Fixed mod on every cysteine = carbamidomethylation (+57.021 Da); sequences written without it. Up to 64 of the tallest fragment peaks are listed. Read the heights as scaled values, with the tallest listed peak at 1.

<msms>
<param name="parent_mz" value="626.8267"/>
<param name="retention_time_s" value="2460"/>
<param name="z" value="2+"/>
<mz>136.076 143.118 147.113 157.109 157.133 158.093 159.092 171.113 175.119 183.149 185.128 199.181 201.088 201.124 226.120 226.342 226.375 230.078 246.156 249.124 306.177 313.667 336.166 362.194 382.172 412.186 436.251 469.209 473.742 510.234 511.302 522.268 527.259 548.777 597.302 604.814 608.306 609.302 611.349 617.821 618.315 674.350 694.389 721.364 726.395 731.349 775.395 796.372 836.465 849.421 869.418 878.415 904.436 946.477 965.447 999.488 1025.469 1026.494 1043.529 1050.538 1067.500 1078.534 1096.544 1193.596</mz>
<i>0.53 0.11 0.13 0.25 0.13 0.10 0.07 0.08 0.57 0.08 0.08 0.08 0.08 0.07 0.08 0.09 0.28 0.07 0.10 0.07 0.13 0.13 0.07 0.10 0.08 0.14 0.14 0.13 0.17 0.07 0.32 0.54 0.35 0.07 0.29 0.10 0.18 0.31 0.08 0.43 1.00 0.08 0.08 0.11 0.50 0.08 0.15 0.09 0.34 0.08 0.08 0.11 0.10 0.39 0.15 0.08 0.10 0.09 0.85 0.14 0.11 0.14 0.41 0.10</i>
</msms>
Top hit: RPTGDFGFSLR
Est. probability: 99%
Chemical formula: C56H85N17O16; Precursor mass error: +2.3 ppm; Share of listed intensity explained: 36%; Bonds covered: 7 of 10; Protein: Unconventional myosin-XVIIIa (MYO18A, Q92614); Position in protein: 226-236
Labelled peaks: 618.315 precursor-NH3 2+ | 175.119 y1 | 726.395 y6 | 617.821 precursor-H2O 2+ | 1096.544 y10 | 527.259 b5 | 157.109 y1-H2O | 965.447 b9 | 1078.534 b10 | 1050.538 a10 | 878.415 b8 | 158.093 y1-NH3 | 731.349 b7 | 999.488 y9 | 548.777 y10 2+ | 510.234 b5-NH3

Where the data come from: Source organism: Homo sapiens. The sample: strain: MCF7; material: cells; extract: pan-14-3-3 immunoprecipitation. Protease used: trypsin. Fragmentation by HCD; spectra measured on Orbitrap Exploris 480.